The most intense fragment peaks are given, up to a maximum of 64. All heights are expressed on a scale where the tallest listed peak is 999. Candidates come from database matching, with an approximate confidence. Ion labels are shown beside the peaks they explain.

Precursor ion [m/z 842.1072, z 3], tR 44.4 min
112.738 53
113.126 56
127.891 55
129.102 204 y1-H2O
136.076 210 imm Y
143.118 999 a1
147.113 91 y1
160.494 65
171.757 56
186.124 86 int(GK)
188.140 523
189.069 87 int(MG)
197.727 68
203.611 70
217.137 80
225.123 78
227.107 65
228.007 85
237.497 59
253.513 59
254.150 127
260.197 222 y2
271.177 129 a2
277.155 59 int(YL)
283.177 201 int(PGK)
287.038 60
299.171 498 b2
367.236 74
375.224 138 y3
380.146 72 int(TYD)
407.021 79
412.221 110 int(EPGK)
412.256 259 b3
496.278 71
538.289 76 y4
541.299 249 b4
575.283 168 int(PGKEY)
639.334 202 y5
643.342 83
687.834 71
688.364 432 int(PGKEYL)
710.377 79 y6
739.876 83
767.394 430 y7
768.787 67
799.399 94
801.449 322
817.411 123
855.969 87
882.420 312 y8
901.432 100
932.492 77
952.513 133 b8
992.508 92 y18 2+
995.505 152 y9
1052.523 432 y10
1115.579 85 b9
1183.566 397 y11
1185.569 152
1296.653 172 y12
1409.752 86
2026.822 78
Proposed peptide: [Carbamidomethyl]-LQLEPGKEYLIMGLDGATYDLK
Match probability: 75%
Other possibilities: none found

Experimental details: Peptides were generated by digestion with trypsin. Mass spectrometer: Q Exactive.